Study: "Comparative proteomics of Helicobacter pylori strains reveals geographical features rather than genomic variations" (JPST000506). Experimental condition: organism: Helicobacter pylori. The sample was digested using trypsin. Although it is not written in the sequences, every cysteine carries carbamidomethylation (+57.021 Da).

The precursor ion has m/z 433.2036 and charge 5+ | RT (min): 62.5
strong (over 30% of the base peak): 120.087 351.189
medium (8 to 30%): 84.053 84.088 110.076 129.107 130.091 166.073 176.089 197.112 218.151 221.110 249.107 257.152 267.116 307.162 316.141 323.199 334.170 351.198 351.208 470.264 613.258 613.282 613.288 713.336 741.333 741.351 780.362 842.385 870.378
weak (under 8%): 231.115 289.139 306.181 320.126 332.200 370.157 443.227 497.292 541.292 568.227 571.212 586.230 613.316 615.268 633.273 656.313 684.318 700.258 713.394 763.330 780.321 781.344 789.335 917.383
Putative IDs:
- RGHFDAGEFVEHFGDENAK, 99%
Modifications: none; Calculated monoisotopic mass: 2160.9613 Da; Precursor error: +9.4 ppm; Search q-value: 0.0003; Stretches of unproven order: R1-H3, F4-D5, F9-E11, G14-D15, A18-K19
Matched peaks: 218.15 [y2], 332.20 [y3], 231.12 [y4²⁺], 633.27 [y6], 780.36 [y7], 917.38 [y8], 351.19 [b3], 613.28 [b5], 684.32 [b6], 741.35 [b7], 870.38 [b8], 130.09 [y1-NH3], 443.23 [y4-H2O], 615.27 [y6-H2O], 763.33 [y7-NH3], 334.17 [b3-NH3], 842.39 [b15-H2O²⁺], 323.20 [a3], 713.34 [a7], 320.13 [int(FGD)]